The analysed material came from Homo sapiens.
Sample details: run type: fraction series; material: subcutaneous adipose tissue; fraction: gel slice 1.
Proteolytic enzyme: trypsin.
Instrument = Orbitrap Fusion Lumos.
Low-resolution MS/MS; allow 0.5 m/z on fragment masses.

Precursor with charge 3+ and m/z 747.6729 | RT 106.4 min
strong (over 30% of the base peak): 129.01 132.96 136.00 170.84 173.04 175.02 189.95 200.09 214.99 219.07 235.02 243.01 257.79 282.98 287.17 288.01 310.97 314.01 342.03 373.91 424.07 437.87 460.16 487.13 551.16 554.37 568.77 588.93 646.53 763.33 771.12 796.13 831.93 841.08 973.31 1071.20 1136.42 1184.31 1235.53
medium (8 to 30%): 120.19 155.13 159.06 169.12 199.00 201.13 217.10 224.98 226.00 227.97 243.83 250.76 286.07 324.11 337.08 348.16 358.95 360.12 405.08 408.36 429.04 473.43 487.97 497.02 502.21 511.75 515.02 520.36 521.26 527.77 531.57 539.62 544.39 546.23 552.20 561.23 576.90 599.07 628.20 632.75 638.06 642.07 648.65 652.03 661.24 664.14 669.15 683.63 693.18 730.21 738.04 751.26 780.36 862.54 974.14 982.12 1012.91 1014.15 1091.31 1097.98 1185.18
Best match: GRSHLSGYDYVGFTNSYFGN [almost certain, 99%]
Modifications: none | Formula: C101H137N27O32 | Monoisotopic mass: 2239.9923 Da | Precursor error: +2.0 ppm | Bonds covered: 10 of 19 | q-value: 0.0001 | Precursor neutral mass: 2239.997 Da | Residues the ladder does not order: G1-L5, S6-G7, Y8-D9, F13-T14, N15-Y17
Identified fragments: 136.00 -> immonium Y; 973.31 -> b9; 487.13 -> b9^2; 568.77 -> b10^2; 551.16 -> b5; 132.96 -> y1; 646.53 -> b12^2; 189.95 -> y2; 1136.42 -> b10; 771.12 -> b14^2; 1235.53 -> b11; 348.16 -> b7^2; 337.08 -> y3; 552.20 -> b5 13C; 974.14 -> b9 13C